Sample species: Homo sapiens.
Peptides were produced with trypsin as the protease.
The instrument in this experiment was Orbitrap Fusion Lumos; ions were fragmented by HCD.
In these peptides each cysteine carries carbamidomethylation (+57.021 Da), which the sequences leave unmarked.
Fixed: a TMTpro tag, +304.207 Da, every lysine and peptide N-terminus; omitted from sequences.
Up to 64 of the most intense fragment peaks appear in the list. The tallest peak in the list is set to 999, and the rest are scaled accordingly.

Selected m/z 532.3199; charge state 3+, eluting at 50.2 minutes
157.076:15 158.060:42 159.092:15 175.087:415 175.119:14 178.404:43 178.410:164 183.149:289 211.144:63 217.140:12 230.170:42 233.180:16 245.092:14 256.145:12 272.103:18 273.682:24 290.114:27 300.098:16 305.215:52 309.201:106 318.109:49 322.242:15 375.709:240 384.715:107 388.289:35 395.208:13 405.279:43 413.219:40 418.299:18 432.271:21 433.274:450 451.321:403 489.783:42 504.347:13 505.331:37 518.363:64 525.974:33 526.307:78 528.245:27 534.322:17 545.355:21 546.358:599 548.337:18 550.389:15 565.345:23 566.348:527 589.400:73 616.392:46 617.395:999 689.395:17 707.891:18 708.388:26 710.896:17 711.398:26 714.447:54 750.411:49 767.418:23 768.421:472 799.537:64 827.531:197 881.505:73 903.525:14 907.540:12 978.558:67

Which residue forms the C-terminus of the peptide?
That is lysine (K).

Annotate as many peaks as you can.
451.32: y1 +K
566.35: y2 +D
768.42: y3 +W[Oxidation]
384.72: y3++
881.51: y4 +I
978.56: y5 +P
489.78: y5++
433.27: b1 +Q
546.36: b2 +L
617.40: b3 +A
714.45: b4 +P
827.53: b5 +I
548.34: y2-H2O
750.41: y3-H2O
375.71: y3-H2O++
405.28: a1
518.36: a2
589.40: a3
799.54: a5
183.15: int PI-CO
211.14: int PI
290.11: int W[Oxidation]D-CO
318.11: int W[Oxidation]D
413.22: int PIW[Oxidation]
528.25: int PIW[Oxidation]D
159.09: W immonium
305.22: whole tag

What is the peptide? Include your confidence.
QLAPIW[Oxidation]DK (probable, 90%)

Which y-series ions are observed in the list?
y1, y2, y3, y4 and y5.

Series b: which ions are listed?
b1, b2, b3, b4 and b5.

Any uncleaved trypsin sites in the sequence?
The peptide contains none.